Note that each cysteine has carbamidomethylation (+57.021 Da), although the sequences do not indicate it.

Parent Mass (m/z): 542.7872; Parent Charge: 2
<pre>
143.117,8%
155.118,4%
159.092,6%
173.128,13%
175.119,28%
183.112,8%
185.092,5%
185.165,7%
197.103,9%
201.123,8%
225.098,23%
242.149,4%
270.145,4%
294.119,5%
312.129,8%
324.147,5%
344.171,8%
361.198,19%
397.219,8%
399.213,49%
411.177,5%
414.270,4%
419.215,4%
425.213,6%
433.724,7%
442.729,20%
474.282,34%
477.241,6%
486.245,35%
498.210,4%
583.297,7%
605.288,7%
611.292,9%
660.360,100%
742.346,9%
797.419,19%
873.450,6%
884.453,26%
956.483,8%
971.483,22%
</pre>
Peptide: LSSHWIWR, near certain, 99%
Modified residues: none | Formula: C52H73N15O11 | Theoretical neutral mass: 1083.5614 Da | Share of listed intensity explained: 88% | Backbone bonds with an ion: 7 of 7 | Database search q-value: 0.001 | Precursor neutral mass: 1083.560 Da | Peptide ends: one end was not made by the enzyme | Residues whose order the peaks leave open: none
Peaks accounted for: 159.092 Imm-W, 173.128 a2+, 175.119 y1+, 183.112 b2-H2O+, 197.103 int. SH-CO, 201.123 b2+, 225.098 int. SH, 270.145 b3-H2O+, 294.119 int. SSH-H2O, 312.129 int. SSH, 324.147 int. HW, 344.171 y2-NH3+, 361.198 y2+, 397.219 a4+, 399.213 y5++, 411.177 int. SHW, 425.213 b4+, 433.724 y6-H2O++, 442.729 y6++, 474.282 y3+, 477.241 y7-H2O++, 486.245 y7++, 498.210 int. SSHW, 583.297 a5+, 611.292 b5+, 660.360 y4+, 797.419 y5+, 884.453 y6+, 971.483 y7+

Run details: The study covers Legionella pneumophila subsp. pneumophila and Legionella pneumophila subsp. pneumophila str. Philadelphia 1. Recorded for this sample: strain: Philadelphia 1 (ATCC 33152); extract: StrepXT affinity purification, SDS-PAGE gel band. Protease used: trypsin. Instrument | Orbitrap Exploris 240.